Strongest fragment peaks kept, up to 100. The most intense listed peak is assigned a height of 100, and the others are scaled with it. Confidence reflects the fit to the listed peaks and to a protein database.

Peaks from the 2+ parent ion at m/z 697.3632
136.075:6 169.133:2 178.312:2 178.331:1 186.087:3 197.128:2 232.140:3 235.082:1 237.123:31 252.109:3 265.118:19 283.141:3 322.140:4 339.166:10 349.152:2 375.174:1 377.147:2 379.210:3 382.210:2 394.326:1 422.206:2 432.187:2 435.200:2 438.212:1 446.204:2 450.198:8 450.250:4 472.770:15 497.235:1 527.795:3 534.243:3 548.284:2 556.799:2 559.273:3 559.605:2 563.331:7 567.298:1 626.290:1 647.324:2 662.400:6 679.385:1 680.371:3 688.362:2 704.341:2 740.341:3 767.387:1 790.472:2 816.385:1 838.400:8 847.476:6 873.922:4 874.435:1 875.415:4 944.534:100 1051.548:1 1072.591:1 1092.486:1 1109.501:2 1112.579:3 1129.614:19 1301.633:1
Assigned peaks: 136.075: immonium Y | 186.087: int(GQ) | 232.140: y2 | 237.123: a2 | 265.118: b2 | 283.141: int(GQP) | 322.140: b3 | 349.152: int(YGQ) | 379.210: y3 | 382.210: int(PGQV) | 422.206: a4 | 432.187: b4-H2O | 446.204: int(YGQP) | 450.198: b4 | 450.250: y4 | 472.770: y9^2 | 556.799: y11-NH3^2 | 563.331: y5 | 662.400: y6 | 688.362: parent-H2O^2 | 847.476: y8 | 944.534: y9 | 1072.591: y10 | 1112.579: y11-NH3 | 1129.614: y11
Sequence: TYGQPGQVIAFGR, confident, 99%
Mods: none
Theoretical neutral mass: 1392.7150 Da
Mass error: -2.3 ppm
Matched intensity: 75%
Bonds covered: 9 of 12
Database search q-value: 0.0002
Neutral mass: 1392.712 Da

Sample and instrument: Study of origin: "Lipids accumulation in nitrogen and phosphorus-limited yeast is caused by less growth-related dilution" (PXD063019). Species listed for the study: Yarrowia lipolytica and Rhodotorula toruloides. Sample conditions: strain: IFO0880; material: cells; method: label-free data-dependent acquisition, Orbitrap Fusion Lumos. Digestion protease: trypsin. Which fragmentation method? HCD.